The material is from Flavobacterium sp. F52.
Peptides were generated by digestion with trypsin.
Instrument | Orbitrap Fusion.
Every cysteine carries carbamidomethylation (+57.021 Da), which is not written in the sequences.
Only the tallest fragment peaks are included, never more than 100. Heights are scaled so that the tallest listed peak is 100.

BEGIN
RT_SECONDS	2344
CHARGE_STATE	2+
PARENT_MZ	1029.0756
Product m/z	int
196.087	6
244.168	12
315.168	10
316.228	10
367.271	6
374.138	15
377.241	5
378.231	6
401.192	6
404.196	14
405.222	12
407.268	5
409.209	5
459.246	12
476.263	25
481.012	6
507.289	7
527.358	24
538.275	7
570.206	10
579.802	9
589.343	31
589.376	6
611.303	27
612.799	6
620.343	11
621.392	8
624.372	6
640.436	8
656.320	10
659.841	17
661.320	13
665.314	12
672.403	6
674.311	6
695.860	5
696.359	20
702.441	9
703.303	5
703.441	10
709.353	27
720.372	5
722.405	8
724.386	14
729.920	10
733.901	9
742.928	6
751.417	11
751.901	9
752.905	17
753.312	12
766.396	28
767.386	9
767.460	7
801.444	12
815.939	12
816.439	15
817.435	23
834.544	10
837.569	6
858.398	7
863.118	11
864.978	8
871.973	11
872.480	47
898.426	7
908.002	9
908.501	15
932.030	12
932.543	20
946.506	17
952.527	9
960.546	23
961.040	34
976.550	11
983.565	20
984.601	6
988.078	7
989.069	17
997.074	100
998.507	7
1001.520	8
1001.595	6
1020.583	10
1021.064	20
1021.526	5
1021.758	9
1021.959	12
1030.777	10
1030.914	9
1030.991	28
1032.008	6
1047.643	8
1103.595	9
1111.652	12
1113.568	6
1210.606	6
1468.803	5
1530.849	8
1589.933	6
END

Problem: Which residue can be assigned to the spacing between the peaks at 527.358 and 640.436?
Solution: The spacing comes out at 113.078. That corresponds to leucine or isoleucine (L/I), residue mass 113.084.

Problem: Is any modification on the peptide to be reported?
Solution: Yes. Modification list: oxidation on M11.

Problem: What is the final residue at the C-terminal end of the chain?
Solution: Lysine, K.

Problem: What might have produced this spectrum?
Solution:
  HGPIALIDEQM[Oxidation]PVIVIAPK - 99%

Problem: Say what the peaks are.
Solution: y2 244.168, b4 405.222, b5 476.263, y5 527.358, b6 589.343, b11^2 611.303, y6 640.436, b7 702.441, b13^2 709.353, b16^2 871.973, y17^2 932.030, b9 946.506, y18^2 960.546, y18^2 isotope 961.040, prec-CH4SO^2 997.074, prec-NH3^2 1020.583, y10 1111.652, y13 1468.803

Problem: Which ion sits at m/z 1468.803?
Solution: For m/z 1468.803, the assignment is y13: the last 13 residues (IDEQMPVIVIAPK), charge 1+.

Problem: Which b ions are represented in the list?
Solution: b4, b5, b6, b7, b9, b11, b13 and b16.